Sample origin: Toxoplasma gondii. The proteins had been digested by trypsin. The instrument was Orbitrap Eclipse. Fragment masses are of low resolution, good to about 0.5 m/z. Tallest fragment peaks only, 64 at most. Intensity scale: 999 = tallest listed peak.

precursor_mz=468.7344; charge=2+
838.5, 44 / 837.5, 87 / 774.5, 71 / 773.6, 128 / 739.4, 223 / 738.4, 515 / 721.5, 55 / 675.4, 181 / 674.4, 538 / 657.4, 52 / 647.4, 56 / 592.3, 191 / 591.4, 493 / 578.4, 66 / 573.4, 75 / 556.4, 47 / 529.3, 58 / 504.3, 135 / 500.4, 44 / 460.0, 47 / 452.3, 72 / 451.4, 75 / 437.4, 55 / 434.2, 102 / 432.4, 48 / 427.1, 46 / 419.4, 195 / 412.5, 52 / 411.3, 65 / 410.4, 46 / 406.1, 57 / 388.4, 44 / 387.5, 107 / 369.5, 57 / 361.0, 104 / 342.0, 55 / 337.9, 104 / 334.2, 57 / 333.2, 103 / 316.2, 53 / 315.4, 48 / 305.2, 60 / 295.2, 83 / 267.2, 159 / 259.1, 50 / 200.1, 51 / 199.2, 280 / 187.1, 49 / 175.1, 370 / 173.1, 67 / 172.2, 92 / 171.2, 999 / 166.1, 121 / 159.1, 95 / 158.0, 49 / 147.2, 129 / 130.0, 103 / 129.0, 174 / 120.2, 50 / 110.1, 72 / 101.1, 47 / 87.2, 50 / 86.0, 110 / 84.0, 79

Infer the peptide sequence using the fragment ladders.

Precursor neutral mass is 935.454 Da (m/z 468.7344, charge state 2+).

y ladder (C-terminus first), start = water + proton (19.018):
y1 147.2: +128.2 = K/Q
y2 333.2: +186.0 = W
y4 504.3: +171.1 = possibly G + N
y5 591.4: +87.1 = S
y6 738.4: +147.0 = perhaps F, or M(+15.99)
y7 837.5: +99.1 = V
Final y -> MH+: 99.0 = V

Combined: VV<147.0>S<171.1>W(K/Q). These steps give only the mass of each gap.

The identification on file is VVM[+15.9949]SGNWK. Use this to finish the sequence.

147.0 Da is M[+15.9949], whose residues add up to 147.035.
171.1 Da is GN, whose residues add up to 171.064.
Total: 935.453 Da calculated, 935.454 Da from the precursor.

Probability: 99%
Ions assigned: y_1 at 147.2, y_2 at 333.2, y_4 at 504.3, y_5 at 591.4, y_6 at 738.4, y_7 at 837.5, y_7^2 at 419.4, b_2 at 199.2, y_2-NH3 at 316.2, y_5-H2O at 573.4, a_2 at 171.2, immonium W at 159.1, y_5 13C at 592.3, y_6 13C at 739.4, y_7 13C at 838.5